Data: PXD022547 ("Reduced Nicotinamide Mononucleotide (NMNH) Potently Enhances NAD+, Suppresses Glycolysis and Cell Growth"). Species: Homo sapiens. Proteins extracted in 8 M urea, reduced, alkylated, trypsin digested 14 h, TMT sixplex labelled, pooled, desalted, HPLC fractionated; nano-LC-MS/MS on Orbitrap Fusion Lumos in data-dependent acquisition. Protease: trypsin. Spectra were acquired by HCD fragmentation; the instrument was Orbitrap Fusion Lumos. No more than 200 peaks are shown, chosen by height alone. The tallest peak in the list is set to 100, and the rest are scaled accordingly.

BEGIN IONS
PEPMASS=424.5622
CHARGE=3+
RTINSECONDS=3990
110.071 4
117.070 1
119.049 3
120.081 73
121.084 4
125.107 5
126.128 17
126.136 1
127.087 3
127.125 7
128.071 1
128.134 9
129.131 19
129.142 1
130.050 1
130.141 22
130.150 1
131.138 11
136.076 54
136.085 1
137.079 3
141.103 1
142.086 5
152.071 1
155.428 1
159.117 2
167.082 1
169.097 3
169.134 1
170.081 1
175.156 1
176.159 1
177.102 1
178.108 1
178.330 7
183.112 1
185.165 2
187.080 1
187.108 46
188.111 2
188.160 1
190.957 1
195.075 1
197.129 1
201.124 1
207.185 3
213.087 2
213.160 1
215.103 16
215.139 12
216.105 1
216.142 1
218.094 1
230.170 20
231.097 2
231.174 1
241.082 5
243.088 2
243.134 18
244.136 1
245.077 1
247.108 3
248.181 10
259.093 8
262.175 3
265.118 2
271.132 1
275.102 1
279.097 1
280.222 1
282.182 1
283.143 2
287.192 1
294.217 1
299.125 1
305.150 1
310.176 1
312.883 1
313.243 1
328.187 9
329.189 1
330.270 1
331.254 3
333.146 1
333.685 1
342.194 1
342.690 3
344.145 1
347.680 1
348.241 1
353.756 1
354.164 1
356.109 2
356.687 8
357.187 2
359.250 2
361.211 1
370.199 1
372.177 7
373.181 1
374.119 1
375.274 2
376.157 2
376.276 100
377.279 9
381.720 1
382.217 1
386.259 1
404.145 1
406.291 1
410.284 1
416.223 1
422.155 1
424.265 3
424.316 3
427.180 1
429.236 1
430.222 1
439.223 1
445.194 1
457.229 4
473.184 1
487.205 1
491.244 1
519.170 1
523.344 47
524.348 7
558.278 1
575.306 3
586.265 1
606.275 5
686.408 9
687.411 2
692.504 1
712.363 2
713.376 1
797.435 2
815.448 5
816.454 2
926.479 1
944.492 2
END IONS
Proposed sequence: DVIEEYFK[TMT6plex]
Est. probability: 99%
Modified residues: a TMT 6/10/11-plex tag on K8 | Elemental formula: C57[13C]4H91N10[15N]O18 | Monoisotopic mass: 1270.6648 Da | Precursor mass error: -0.0 ppm | Matched intensity: 79% | Cleavages seen: 6 of 7 | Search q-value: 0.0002 | Order taken from the database: D1-V2
Interpreted peaks:
ion	m/z
imm. F	120.08
imm. F iso1	121.08
reporter ion	126.13
reporter ion	126.14
reporter ion	127.13
reporter ion	128.13
reporter ion	129.13
reporter ion	129.14
reporter ion	130.14
reporter ion	131.14
imm. Y	136.08
imm. Y iso1	137.08
VI-CO internal	185.17
a2	187.11
a2 iso1	188.11
VI internal	213.16
b2	215.10
IE-CO internal	215.14
b2 iso1	216.11
IE-CO internal iso1	216.14
whole tag	230.17
EE-CO internal	231.10
whole tag iso1	231.17
EE-H2O internal	241.08
IE internal	243.13
IE internal iso1	244.14
EE internal	259.09
y2++	262.18
b3-H2O	310.18
b3	328.19
b3 iso1	329.19
IEE-H2O internal	354.16
y1-NH3	359.25
IEE internal	372.18
IEE internal iso1	373.18
y1	376.28
y1 iso1	377.28
EEY-H2O internal	404.15
EEY internal	422.16
a4	429.24
b4-H2O	439.22
b4	457.23
y2	523.34
y2 iso1	524.35
y3	686.41
y3 iso1	687.41
y4-H2O	797.44
y4	815.45
y4 iso1	816.45
y5-H2O	926.48
y5	944.49